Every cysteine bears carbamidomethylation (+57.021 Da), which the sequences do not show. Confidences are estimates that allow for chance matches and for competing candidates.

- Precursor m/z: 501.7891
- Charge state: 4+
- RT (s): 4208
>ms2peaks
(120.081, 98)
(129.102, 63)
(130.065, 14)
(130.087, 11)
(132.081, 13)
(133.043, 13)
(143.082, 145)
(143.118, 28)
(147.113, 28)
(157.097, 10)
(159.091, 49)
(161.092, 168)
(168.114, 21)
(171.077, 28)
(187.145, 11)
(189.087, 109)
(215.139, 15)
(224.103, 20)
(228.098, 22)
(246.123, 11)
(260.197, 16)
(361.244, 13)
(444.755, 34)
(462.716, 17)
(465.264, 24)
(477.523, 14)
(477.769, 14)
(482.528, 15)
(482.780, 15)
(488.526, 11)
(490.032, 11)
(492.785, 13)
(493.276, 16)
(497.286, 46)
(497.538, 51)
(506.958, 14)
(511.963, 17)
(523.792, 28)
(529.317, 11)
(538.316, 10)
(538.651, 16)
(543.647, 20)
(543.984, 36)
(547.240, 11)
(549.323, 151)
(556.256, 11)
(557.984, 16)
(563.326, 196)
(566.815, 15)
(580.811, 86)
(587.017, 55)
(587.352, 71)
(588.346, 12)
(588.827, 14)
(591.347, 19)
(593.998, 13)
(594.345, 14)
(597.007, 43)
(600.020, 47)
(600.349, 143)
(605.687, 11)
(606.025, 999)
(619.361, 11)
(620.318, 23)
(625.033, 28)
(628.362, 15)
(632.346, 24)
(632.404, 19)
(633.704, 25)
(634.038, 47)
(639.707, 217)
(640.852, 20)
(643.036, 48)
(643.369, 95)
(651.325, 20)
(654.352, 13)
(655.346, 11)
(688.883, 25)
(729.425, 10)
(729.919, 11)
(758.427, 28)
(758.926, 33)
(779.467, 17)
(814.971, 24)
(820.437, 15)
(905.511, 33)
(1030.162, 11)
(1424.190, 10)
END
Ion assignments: 129.102 [y1-H2O] | 130.087 [y1-NH3] | 147.113 [y1] | 161.092 [a2] | 171.077 [b2-H2O] | 189.087 [b2] | 228.098 [b3-H2O] | 497.286 [p-H2O++++] | 497.538 [p-NH3++++] | 549.323 [y14+++] | 587.017 [y15+++] | 587.352 [y15+++ iso1] | 588.827 [y10++] | 606.025 [y16+++] | 620.318 [y5] | 632.346 [y11++] | 639.707 [y17+++] | 688.883 [y12++] | 814.971 [y14-NH3++] | 820.437 [y7]
Putative IDs:
1. STGIIRLSSIRTVMERGK - 99%
PTMs: none
Monoisotopic mass: 2003.1310 Da
Backbone bonds with an ion: 10 of 17
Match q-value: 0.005
Species: Trichoplusia ni
Stretches of unproven order: I5-R6, S9-R11, T12-V13, M14-G17

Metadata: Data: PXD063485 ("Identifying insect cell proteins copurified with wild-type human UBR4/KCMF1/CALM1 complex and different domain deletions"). Source organism: Trichoplusia ni. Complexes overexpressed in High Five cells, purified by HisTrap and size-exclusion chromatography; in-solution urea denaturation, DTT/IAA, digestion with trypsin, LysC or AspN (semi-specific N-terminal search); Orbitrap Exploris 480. Recorded for this sample: strain: High Five cells; material: purified recombinant human UBR4/KCMF1/CALM1 complex with copurified insect proteins; extract: HisTrap affinity and size-exclusion purification. Proteins were proteolysed with trypsin. Acquisition: HCD on Orbitrap Exploris 480.